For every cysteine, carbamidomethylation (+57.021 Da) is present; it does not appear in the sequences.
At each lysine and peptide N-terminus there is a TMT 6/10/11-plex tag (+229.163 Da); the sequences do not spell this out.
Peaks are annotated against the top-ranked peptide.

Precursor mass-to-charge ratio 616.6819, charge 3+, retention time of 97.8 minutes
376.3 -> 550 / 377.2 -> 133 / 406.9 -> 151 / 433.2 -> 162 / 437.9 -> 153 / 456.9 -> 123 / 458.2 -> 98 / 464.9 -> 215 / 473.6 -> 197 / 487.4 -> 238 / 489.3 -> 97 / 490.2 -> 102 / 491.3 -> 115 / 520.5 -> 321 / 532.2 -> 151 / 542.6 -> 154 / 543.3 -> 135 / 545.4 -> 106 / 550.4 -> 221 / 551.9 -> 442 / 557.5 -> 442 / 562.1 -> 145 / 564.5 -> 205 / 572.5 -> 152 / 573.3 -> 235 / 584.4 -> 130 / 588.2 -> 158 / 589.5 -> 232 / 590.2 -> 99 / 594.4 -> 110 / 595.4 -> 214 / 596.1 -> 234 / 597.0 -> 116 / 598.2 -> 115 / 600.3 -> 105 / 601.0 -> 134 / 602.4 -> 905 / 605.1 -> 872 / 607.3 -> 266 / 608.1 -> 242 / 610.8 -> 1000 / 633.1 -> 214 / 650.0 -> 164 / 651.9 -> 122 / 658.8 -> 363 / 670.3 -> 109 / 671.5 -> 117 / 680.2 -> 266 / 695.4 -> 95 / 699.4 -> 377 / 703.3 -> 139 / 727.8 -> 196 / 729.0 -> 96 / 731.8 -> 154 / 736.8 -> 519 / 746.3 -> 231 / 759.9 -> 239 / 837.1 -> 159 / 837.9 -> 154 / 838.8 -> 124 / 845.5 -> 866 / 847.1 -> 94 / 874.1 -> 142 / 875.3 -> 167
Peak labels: 376.3 y1 | 377.2 y1 M+1 | 551.9 y7(2+) or b8(2+) | 610.8 prec-H2O(3+) | 633.1 b4 | 736.8 b11(2+) | 746.3 y4 or b5
Proposed sequence: AGM(ox)QLNLEELQK (80%)
Observed mass: 1847.024 Da

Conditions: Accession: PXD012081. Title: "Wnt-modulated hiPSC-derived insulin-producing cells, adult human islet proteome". Taxonomy: Homo sapiens. Recorded for this sample: run type: fraction series; material: hiPSC-derived pancreatic endocrine cells and adult pancreatic islets (mixed in TMT pool); extract: basic pH reversed-phase peptide fraction. The protein sample was treated with trypsin for digestion. Mass spectrometer: Orbitrap Fusion. Fragmentation method: CID. MS2 resolution: low (0.5 m/z tolerance).